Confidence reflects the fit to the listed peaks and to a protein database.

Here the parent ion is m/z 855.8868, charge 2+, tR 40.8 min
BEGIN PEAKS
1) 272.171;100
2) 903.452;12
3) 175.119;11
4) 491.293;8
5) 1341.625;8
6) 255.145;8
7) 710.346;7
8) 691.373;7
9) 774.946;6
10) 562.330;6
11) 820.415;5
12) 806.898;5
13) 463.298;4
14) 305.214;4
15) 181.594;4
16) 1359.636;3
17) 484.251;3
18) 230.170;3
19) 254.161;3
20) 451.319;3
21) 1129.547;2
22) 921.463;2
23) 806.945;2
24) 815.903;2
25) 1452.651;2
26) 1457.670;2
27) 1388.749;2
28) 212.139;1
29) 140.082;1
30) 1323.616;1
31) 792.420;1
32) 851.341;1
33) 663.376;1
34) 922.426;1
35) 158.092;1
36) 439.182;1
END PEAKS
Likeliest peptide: (+304.21)-WAEET(+79.97)PEPDPR - 99%
Modifications: a TMTpro tag on the N-terminus and phosphorylation on T5
Formula: C66[13C]7H109N16[15N]2O27P
Calculated mass: 1709.7623 Da
Intensity explained: 85%
Bonds covered: 8 of 10
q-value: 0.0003
Protein: Leucine-rich repeat-containing protein 10 (Lrrc10, Q8K3W2)
Residues: 240-250
What each peak is: 175.119 -> y1, 272.171 -> y2, 484.251 -> y4, 710.346 -> y6, 491.293 -> b1, 562.330 -> b2, 691.373 -> b3, 820.415 -> b4, 158.092 -> y1-NH3, 254.161 -> y2-H2O, 255.145 -> y2-NH3, 922.426 -> y8-H3PO4, 903.452 -> b5-H3PO4, 1129.547 -> b7-H3PO4, 1341.625 -> b9-H3PO4, 463.298 -> a1, 663.376 -> a3, 792.420 -> a4, 806.898 -> p-H3PO4++, 439.182 -> int. PEPD, 305.214 -> tag ion

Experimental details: Species: Mus musculus. Recorded for this sample: strain: Collaborative Cross strains (mixed in multiplex); material: heart; treatment: fasted 6 hours; extract: Fe-NTA phosphopeptide enrichment; multiplexed samples: male and female mice of 58 Collaborative Cross strains plus pooled reference. Protease used: trypsin. Note that fragmentation was by HCD.